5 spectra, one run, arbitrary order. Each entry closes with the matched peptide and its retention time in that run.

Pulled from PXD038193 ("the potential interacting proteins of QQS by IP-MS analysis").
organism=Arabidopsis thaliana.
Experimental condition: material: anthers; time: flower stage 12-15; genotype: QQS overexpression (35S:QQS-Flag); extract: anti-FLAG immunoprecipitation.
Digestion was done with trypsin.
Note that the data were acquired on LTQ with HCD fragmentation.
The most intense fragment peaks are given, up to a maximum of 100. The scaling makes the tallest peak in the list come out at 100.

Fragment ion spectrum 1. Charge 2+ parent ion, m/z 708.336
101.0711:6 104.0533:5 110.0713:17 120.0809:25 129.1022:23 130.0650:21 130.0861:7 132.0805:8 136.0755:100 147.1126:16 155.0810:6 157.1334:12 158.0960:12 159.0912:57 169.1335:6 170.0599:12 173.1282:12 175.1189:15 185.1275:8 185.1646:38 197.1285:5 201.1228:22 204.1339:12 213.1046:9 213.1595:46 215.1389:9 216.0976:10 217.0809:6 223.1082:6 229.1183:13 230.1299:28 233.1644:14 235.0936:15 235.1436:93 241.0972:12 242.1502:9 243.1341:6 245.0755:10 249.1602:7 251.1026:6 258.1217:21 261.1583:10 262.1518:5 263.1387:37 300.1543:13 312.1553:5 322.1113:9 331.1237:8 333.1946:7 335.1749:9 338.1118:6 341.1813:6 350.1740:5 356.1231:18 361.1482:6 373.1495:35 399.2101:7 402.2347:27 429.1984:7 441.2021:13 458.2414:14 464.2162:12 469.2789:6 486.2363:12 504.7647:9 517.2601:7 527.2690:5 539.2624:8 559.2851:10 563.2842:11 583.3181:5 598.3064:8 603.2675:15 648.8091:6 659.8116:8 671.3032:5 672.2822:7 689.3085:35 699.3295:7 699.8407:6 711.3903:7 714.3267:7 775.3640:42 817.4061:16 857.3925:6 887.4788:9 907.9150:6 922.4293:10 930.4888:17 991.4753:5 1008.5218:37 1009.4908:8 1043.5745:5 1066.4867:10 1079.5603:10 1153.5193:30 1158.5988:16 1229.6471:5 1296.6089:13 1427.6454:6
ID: VYSGSFPDVEMGK
Assignment confidence: probable
Fragment matches:
147.1126  y1
204.1339  y2
335.1749  y3
464.2162  y4
563.2842  y5
775.3640  y7
922.4293  y8
1066.4867  y10
1153.5193  y11
263.1387  b2
350.1740  b3
129.1022  y1-H2O
130.0861  y1-NH3
235.1436  a2
699.3295  p-H2O++
312.1553  int PDV
104.0533  immonium M
120.0809  immonium F
136.0755  immonium Y
RT (min): 33.7

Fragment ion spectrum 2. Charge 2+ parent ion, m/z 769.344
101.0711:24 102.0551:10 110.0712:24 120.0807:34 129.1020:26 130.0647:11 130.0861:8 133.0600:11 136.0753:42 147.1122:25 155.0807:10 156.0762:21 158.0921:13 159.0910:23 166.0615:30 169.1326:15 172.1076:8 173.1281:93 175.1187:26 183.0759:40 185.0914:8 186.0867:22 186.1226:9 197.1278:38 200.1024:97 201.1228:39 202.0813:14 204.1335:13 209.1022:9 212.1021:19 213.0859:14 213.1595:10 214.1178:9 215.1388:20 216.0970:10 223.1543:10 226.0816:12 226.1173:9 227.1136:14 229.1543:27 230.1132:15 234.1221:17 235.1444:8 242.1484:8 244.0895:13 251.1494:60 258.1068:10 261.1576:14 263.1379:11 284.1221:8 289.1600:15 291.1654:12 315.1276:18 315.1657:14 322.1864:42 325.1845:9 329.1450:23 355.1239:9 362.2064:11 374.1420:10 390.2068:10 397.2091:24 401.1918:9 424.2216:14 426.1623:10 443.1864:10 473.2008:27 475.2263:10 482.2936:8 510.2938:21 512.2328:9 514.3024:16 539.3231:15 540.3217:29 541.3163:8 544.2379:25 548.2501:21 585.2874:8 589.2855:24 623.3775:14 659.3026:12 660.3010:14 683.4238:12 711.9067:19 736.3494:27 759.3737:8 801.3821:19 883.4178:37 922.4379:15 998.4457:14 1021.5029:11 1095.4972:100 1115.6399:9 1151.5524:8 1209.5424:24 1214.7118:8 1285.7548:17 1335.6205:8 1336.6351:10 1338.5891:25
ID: AQENPDFFNWNR
Assignment confidence: secure
Fragment matches:
175.1187  y1
289.1600  y2
589.2855  y4
736.3494  y5
883.4178  y6
998.4457  y7
1095.4972  y8
548.2501  y8++
1209.5424  y9
1338.5891  y10
200.1024  b2
329.1450  b3
443.1864  b4
158.0921  y1-NH3
183.0759  b2-NH3
426.1623  b4-NH3
172.1076  a2
101.0711  immonium Q
102.0551  immonium E
120.0807  immonium F
159.0910  immonium W
RT (min): 42.1

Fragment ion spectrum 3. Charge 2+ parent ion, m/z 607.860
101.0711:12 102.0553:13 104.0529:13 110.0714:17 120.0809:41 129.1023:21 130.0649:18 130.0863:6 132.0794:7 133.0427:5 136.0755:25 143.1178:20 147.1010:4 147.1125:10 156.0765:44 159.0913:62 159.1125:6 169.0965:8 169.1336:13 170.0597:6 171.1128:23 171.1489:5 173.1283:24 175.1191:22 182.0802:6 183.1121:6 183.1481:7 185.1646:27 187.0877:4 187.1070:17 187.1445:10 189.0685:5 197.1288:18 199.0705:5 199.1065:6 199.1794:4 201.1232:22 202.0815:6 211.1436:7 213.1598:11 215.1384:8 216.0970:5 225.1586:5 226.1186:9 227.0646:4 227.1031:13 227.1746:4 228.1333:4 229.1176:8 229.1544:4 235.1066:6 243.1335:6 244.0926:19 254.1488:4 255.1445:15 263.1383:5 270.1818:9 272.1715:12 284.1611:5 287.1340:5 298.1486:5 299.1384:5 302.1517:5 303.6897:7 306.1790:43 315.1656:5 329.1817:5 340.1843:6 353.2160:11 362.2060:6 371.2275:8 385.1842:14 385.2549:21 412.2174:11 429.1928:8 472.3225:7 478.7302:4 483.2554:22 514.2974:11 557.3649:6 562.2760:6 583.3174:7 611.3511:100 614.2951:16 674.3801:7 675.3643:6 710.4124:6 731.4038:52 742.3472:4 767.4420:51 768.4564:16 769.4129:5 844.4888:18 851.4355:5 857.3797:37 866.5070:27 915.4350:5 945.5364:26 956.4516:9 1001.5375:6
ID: GLVTLGSDALLR
Assignment confidence: secure
Fragment matches:
175.1191  y1
472.3225  y4
674.3801  y6
731.4038  y7
844.4888  y8
945.5364  y9
171.1128  b2
270.1818  b3
371.2275  b4
329.1817  y6-NH3++
514.2974  y10-NH3++
353.2160  b4-H2O
143.1178  a2
RT (min): 45.1

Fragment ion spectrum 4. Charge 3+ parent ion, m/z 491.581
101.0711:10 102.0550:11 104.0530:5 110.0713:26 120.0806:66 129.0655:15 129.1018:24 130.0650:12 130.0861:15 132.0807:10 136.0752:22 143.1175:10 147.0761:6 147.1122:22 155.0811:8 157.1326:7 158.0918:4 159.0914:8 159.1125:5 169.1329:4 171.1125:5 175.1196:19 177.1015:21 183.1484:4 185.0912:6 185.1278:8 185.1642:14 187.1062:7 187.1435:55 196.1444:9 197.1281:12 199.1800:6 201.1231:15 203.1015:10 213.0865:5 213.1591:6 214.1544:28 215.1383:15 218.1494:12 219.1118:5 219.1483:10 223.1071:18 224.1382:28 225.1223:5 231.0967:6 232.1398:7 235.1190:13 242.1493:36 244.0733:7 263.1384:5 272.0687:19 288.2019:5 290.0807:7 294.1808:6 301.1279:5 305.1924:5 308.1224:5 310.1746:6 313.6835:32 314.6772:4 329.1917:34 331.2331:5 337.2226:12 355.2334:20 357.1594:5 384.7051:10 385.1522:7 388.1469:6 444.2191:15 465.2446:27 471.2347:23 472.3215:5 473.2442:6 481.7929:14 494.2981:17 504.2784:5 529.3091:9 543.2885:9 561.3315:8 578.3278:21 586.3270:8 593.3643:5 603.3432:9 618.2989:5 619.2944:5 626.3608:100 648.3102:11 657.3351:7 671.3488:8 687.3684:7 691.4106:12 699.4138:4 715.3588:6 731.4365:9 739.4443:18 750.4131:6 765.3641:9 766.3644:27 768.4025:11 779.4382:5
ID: HYLGPFTNVDGPR
Assignment confidence: secure
Fragment matches:
175.1196  y1
329.1917  y3
444.2191  y4
543.2885  y5
657.3351  y6
301.1279  b2
471.2347  b4
715.3588  b6
158.0918  y1-NH3
263.1384  y5-H2O++
110.0713  immonium H
120.0806  immonium F
136.0752  immonium Y
RT (min): 29.8

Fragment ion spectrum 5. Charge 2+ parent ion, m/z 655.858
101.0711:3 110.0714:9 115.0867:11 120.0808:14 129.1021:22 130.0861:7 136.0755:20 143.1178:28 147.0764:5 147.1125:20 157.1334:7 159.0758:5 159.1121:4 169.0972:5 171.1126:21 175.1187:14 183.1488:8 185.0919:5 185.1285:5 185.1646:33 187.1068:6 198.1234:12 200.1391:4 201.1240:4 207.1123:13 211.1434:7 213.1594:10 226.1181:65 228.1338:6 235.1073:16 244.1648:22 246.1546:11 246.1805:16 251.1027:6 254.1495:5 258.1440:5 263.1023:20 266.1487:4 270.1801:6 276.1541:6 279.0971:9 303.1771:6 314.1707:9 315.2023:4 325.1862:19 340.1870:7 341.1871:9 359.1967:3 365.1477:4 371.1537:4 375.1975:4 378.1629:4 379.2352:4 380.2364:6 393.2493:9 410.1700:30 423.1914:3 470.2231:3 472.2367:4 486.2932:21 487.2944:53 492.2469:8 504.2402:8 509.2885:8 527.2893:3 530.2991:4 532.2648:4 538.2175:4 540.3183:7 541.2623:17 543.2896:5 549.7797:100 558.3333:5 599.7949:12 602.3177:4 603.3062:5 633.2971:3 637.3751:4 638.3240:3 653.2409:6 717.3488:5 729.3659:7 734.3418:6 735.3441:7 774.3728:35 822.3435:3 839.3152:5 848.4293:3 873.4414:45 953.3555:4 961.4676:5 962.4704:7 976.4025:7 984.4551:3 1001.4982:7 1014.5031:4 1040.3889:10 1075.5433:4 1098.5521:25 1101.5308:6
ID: VIPQVGNVEEAR
Assignment confidence: secure
Fragment matches:
175.1187  y1
246.1546  y2
375.1975  y3
504.2402  y4
603.3062  y5
717.3488  y6
774.3728  y7
873.4414  y8
1001.4982  y9
1098.5521  y10
549.7797  y10++
213.1594  b2
492.2469  y9-H2O++
541.2623  y10-NH3++
185.1646  a2
325.1862  int PQV
101.0711  immonium Q
Apparently also in the isolation window: IPSGEVWGGNPAK, charge 2, m/z 656.34; its peaks: y1 147.1125, b2 211.1434, y3 315.2023, y6 543.2896, y7 729.3659, y10 1014.5031, y11 1101.5308
RT (min): 24.0